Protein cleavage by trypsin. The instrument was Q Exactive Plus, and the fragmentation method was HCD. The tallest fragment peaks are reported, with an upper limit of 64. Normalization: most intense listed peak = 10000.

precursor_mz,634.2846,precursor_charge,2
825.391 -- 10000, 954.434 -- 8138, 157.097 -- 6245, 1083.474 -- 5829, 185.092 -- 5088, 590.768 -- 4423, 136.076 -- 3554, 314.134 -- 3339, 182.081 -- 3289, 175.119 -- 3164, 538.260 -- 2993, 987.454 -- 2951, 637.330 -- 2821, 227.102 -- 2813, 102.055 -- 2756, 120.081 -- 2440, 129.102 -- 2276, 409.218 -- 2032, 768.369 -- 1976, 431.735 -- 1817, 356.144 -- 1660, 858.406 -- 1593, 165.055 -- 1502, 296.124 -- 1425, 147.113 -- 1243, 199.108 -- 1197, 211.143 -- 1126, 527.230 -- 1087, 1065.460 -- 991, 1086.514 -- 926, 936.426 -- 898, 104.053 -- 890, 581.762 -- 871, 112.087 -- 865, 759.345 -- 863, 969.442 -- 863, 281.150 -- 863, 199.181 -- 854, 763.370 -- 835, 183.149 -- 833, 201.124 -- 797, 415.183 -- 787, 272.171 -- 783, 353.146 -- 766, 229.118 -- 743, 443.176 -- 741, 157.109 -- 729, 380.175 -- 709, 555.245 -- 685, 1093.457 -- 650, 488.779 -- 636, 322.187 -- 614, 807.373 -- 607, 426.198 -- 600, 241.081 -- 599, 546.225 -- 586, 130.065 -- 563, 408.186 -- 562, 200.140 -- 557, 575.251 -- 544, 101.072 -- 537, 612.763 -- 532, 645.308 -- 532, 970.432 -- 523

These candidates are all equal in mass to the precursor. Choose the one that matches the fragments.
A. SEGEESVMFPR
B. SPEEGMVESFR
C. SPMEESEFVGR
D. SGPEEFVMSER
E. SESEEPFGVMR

Answer: B, SPEEGMVESFR. Tally of matched b and y ions: 4 for A, 14 for B, 5 for C, 4 for D and 3 for E.

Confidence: confident, 99%
Fragment matches:
m/z 102.055: E immonium
m/z 104.053: M immonium
m/z 112.087: R-NH3 immonium
m/z 120.081: F immonium
m/z 157.097: a2+
m/z 157.109: y1-H2O+
m/z 175.119: y1+
m/z 185.092: b2+
m/z 199.108: int(PE-CO)
m/z 201.124: int(VE-CO)
m/z 227.102: int(PE)
m/z 229.118: int(VE)
m/z 296.124: b3-H2O+
m/z 314.134: b3+
m/z 322.187: y2+
m/z 356.144: int(PEE)
m/z 409.218: y3+
m/z 415.183: a4+
m/z 443.176: b4+
m/z 538.260: y4+
m/z 581.762: y10-H2O++
m/z 590.768: y10++
m/z 637.330: y5+
m/z 768.369: y6+
m/z 807.373: y7-H2O+
m/z 825.391: y7+
m/z 936.426: y8-H2O+
m/z 954.434: y8+
m/z 1065.460: y9-H2O+
m/z 1083.474: y9+
m/z 1093.457: b10+